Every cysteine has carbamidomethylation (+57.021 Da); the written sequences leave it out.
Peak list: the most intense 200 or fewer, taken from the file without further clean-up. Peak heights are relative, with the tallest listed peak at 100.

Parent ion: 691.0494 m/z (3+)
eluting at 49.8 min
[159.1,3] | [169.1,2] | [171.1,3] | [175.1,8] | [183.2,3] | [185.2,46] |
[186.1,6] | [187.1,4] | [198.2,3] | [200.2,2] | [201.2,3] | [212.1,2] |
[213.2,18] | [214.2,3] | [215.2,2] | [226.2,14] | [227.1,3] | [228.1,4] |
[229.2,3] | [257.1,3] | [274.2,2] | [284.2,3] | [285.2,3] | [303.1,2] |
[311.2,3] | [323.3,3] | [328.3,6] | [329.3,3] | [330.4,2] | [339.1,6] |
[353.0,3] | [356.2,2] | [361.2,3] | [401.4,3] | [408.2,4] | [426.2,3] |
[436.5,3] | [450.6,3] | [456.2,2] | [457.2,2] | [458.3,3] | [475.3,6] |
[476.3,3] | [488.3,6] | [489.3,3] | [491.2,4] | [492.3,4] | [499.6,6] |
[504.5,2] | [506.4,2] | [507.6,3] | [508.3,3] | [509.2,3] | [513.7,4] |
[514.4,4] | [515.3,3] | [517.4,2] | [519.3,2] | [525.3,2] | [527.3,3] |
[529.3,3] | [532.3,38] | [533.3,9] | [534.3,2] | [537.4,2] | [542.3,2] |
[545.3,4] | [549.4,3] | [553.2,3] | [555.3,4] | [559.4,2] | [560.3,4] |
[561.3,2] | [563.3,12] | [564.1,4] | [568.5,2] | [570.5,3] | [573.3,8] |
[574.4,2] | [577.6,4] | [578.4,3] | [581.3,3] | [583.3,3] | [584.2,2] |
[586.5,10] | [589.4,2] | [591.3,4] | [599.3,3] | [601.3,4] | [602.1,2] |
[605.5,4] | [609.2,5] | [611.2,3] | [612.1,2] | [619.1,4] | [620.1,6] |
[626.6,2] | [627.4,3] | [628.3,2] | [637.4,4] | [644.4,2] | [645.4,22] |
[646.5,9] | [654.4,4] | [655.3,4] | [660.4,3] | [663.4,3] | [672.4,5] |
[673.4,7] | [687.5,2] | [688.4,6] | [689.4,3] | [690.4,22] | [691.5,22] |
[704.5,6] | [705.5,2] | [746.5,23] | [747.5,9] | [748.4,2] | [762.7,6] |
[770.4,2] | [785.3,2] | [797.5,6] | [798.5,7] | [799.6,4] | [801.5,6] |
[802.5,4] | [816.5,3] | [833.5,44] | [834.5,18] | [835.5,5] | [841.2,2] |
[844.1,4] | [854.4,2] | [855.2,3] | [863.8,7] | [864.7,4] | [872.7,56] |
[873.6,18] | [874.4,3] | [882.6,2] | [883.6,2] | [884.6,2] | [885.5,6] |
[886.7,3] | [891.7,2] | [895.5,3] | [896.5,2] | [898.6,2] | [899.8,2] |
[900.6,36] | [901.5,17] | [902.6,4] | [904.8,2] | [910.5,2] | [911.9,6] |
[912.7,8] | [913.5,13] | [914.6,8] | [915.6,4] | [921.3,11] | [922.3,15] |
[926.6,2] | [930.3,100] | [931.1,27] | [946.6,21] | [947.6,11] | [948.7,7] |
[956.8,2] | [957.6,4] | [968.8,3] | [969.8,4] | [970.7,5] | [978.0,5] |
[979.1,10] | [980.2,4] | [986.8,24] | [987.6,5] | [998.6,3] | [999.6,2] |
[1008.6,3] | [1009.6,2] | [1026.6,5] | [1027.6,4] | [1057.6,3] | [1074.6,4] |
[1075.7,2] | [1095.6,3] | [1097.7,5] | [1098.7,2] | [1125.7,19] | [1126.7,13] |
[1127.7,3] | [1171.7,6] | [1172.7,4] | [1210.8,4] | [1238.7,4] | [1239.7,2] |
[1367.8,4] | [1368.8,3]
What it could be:
- VLDGYRPVPQLSTLGNSVR (99%)
Chemical formula: C91H151N27O28
Precursor error: +2.0 ppm
Matched intensity: 47%
Bonds covered: 14 of 18
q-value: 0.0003
Source protein: PROP1-like PPR domain-containing protein (TB927.1.2990, Q4GYS4)
Position in protein: 798-816
Fragment annotation:
175.1 y1 +R
361.2 y3 +SV
532.3 y5 +GN
645.4 y6 +L
746.5 y7 +T
833.5 y8 +S
946.6 y9 +L
1074.6 y10 +Q
1171.7 y11 +P
586.5 y11(2+)
1367.8 y13 +PV
872.7 y16(2+) +GYR
930.3 y17(2+) +D
986.8 y18(2+) +L
213.2 b2 +VL
328.3 b3 +D
704.5 b6 +GYR
801.5 b7 +P
900.6 b8 +V
1125.7 b10 +PQ
1238.7 b11 +L
185.2 a2
563.3 b10(2+) or y15(3+)
533.3 y5 isotope
646.5 y6 isotope
705.5 b6 isotope
747.5 y7 isotope
834.5 y8 isotope
901.5 b8 isotope
947.6 y9 isotope
1075.7 y10 isotope
1126.7 b10 isotope
1172.7 y11 isotope
1239.7 b11 isotope
1368.8 y13 isotope

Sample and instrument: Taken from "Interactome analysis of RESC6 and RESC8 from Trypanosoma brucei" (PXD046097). Sample: Trypanosoma brucei. Conditions of this sample: strain: procyclic form 29-13; material: mitochondrial extract; extract: streptavidin pulldown of biotinylated proteins; genotype: RESC6-TurboID, RESC14 RNAi. Digestion enzyme: trypsin. Tandem mass spectra were obtained on Orbitrap Fusion Lumos by means of HCD fragmentation. MS2 resolution: low (0.5 m/z tolerance).